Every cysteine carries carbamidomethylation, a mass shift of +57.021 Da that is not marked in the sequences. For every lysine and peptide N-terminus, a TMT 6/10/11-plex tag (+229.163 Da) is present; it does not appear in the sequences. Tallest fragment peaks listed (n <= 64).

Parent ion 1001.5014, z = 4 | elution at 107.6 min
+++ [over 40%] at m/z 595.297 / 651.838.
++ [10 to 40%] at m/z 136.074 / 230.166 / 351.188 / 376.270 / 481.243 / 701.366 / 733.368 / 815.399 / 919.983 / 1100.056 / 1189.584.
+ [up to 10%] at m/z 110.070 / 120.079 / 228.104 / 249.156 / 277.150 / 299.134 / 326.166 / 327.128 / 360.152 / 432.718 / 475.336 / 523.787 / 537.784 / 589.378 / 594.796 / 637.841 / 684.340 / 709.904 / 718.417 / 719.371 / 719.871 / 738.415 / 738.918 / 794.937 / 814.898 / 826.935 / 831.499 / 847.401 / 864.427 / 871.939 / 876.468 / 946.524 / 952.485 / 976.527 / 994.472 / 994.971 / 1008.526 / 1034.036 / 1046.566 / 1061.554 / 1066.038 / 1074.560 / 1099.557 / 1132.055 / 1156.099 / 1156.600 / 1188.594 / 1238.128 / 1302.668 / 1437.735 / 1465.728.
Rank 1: RAEDYPIDLYYLMDLSYSM[+15.9949]KDDLENVK (confidence 99%)
Mods: oxidation on M19 | Monoisotopic mass: 4002.0251 Da | Intensity explained: 81% | Bonds covered: 19 of 26 | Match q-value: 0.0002 | Species: Mus musculus | Stretches of unproven order: R1-D4, L12-M13, L15-Y17, S18-M19
Ion assignments: 376.270 [y1], 475.336 [y2], 589.378 [y3], 718.417 [y4], 831.499 [y5], 946.524 [y6], 1061.554 [y7], 709.904 [y8^2+], 826.935 [y10^2+], 1008.526 [y13^2+], 1066.038 [y14^2+], 701.366 [b4], 351.188 [b4^2+], 864.427 [b5], 432.718 [b5^2+], 481.243 [b6^2+], 1074.560 [b7], 537.784 [b7^2+], 1189.584 [b8], 595.297 [b8^2+], 1302.668 [b9], 651.838 [b9^2+], 1465.728 [b10], 733.368 [b10^2+], 814.898 [b11^2+], 994.472 [b14^2+], 794.937 [y10-64^2+], 976.527 [y13-64^2+], 1034.036 [y14-64^2+], 684.340 [b4-17], 847.401 [b5-17], 1046.566 [a7], 1437.735 [a10], 249.156 [int. LY-28], 277.150 [int. LY], 299.134 [int. YY-28], 326.166 [int. PID], 327.128 [int. YY], 360.152 [int. LMD], 136.074 [Y immonium], 230.166 [tag ion], 815.399 [b11^2+ isotope], 994.971 [b14^2+ isotope]

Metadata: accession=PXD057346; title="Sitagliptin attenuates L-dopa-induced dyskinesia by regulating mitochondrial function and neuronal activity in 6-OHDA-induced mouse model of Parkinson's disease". Source organism: Mus musculus. Conditions of this sample: run type: fraction series; material: striatum; mixed conditions: vehicle + L-dopa and sitagliptin + L-dopa; fraction: fraction 09. The peptides result from digestion with trypsin. Run on Orbitrap Exploris 240, fragmented with HCD.